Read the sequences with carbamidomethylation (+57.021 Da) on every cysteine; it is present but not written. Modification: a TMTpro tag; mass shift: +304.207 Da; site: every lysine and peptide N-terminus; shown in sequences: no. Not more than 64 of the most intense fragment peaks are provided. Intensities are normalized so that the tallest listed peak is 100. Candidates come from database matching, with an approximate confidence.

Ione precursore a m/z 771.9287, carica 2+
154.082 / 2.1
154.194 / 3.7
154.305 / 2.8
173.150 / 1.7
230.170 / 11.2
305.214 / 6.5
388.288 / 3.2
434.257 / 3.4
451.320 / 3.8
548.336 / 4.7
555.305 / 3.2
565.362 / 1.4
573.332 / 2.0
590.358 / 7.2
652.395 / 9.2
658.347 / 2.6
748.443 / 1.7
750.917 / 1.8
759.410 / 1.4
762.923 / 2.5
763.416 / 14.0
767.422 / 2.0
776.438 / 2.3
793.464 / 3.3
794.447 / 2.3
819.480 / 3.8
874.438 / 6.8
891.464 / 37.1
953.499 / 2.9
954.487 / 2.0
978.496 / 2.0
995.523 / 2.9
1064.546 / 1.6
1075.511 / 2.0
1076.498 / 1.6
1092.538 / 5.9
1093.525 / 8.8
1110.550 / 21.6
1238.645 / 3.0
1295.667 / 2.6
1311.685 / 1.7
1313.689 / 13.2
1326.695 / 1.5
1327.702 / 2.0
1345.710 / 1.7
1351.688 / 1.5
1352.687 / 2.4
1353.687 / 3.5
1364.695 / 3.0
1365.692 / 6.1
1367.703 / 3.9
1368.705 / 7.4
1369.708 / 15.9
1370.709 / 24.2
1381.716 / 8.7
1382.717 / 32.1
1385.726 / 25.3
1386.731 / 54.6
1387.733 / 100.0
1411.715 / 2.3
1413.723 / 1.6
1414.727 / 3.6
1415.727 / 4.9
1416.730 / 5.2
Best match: ERWDSNK [0.99]
Modified residues: only the fixed ones; Formula: C55[13C]14H109N15[15N]4O20; Calculated mass: 1541.8447 Da; Precursor mass error: -1.2 ppm; Share of listed intensity explained: 23%; Backbone bonds with an ion: 6 of 6; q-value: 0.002; Protein match: Coagulation factor XIII A chain (F13a1, Q8BH61); Residues: 56-62; Protein's organism: Mus musculus; Observed mass: 1541.843 Da
Labelled peaks:
  305.21 tag ion
  434.26 b1
  451.32 y1
  548.34 y2-17
  555.31 y6(2+)
  565.36 y2
  573.33 b2-17
  590.36 b2
  652.40 y3
  748.44 a3
  759.41 b3-17
  762.92 parent-18(2+)
  763.42 parent-17(2+)
  767.42 y4
  776.44 b3
  874.44 b4-17
  891.46 b4
  953.50 y5
  978.50 b5
  1064.55 a6
  1075.51 b6-17
  1092.54 b6

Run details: Species of origin: Mus musculus. Experimental condition: material: hematopoietic progenitor cells; extract: total proteome; mixed genotypes: Csnk1a1 wild type, heterozygous floxed, haploinsufficient, E98V mutant; fraction: 28. Protein cleavage by trypsin. Which instrument and fragmentation? Orbitrap Exploris 480 and HCD.